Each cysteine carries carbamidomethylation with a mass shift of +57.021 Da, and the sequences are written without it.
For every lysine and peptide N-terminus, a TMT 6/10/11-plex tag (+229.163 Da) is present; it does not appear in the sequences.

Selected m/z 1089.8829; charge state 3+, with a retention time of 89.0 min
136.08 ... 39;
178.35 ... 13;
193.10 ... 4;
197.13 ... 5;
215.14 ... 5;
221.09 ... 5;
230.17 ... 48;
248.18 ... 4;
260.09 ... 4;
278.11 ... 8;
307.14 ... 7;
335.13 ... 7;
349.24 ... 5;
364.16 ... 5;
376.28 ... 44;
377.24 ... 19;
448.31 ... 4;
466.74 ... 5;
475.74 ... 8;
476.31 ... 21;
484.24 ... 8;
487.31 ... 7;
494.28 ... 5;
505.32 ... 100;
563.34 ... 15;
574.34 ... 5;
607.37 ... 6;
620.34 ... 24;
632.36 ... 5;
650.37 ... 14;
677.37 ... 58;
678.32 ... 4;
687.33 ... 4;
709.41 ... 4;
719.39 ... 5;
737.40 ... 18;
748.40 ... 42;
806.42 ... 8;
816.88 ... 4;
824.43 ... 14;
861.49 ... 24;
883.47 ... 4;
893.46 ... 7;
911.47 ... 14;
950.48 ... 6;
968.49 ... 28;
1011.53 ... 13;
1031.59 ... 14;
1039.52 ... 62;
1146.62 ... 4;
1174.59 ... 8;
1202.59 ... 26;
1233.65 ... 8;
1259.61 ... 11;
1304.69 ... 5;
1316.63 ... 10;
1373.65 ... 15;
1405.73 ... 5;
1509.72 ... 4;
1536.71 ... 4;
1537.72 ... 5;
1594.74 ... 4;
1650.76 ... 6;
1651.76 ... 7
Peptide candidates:
- FVSSSSSGAYGGGYGGVLTASDGLLAGN[+0.9840]EK (prob. 0.99)
Mods: deamidation on N28
Elemental formula: C137[13C]8H225N33[15N]2O50
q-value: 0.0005
Protein: Keratin, type I cytoskeletal 19 (KRT19, P08727)
Species: Homo sapiens
Observed mass: 3266.627 Da
Residues whose order the peaks leave open: V17-L18, G23-L24
Annotation:
136.08  Y immonium
193.10  YG-CO internal
197.13  LT-H2O internal
215.14  LT internal
221.09  YG internal
230.17  whole tag
260.09  SDG internal
278.11  YGG internal
335.13  YGGG internal
349.24  a(1)
376.28  y(1)
377.24  b(1)
448.31  a(2)
476.31  b(2)
487.31  y(2)-H2O
505.32  y(2)
563.34  b(3)
620.34  y(3)
632.36  b(4)-H2O
650.37  b(4)
677.37  y(4)
709.41  a(5)
719.39  b(5)-H2O
737.40  b(5)
748.40  y(5)
806.42  b(6)-H2O
824.43  b(6)
861.49  y(6)
883.47  a(7)
893.46  b(7)-H2O
911.47  b(7)
950.48  b(8)-H2O
968.49  b(8)
1011.53  a(9)
1031.59  y(8)
1039.52  b(9)
1146.62  y(9)
1174.59  a(10)
1202.59  b(10)
1233.65  y(10)
1259.61  b(11)
1304.69  y(11)
1316.63  b(12)
1373.65  b(13)
1405.73  y(12)
1536.71  b(14)
1537.72  b(14) 13C
1650.76  b(16)
1651.76  b(16) 13C

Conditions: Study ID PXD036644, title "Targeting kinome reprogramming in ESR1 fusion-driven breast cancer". The study covers Homo sapiens and Mus musculus. Sample details: material: patient-derived xenograft tumor; clinical group: ER-positive breast cancer; fraction: 05. Peptides were generated by digestion with trypsin. Acquired on LTQ Orbitrap with HCD.